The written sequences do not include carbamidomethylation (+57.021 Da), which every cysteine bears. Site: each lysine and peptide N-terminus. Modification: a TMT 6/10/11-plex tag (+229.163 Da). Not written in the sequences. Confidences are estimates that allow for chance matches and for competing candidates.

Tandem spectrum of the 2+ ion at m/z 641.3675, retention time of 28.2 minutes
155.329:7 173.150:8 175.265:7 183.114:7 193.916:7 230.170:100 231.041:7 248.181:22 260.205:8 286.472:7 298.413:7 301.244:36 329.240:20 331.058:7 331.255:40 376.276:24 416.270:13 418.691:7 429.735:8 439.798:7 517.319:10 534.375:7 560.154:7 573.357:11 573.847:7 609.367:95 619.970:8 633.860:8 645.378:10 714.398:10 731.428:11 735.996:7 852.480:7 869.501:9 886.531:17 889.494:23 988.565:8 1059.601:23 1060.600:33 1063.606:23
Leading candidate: VSTQNM(ox)K
Reliability: 99%
Modifications: oxidation on M6; Calculated mass: 1280.7164 Da; Mass error: +3.1 ppm; Backbone bonds with an ion: 5 of 6; Protein match: Abl interactor 2 (Abi2, P62484); Taxon: Mus musculus; Order not fixed by the main ion series: N5-M6
Peak identities: whole tag at 230.170, a1 at 301.244, b1 at 329.240, y1 at 376.276, b2 at 416.270, b3 at 517.319, y3-CH4SO at 573.357, precursor-CH4SO^2 at 609.367, b4 at 645.378, y6-CH4SO at 889.494

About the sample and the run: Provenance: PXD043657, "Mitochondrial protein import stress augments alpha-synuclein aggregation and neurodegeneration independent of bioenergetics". The sample was sourced from Mus musculus. Sample conditions: material: spinal cord, Triton X-100 insoluble fraction; extract: 0.5% Triton X-100 insoluble fraction. The digest was prepared with trypsin. Instrument | Orbitrap Fusion Lumos.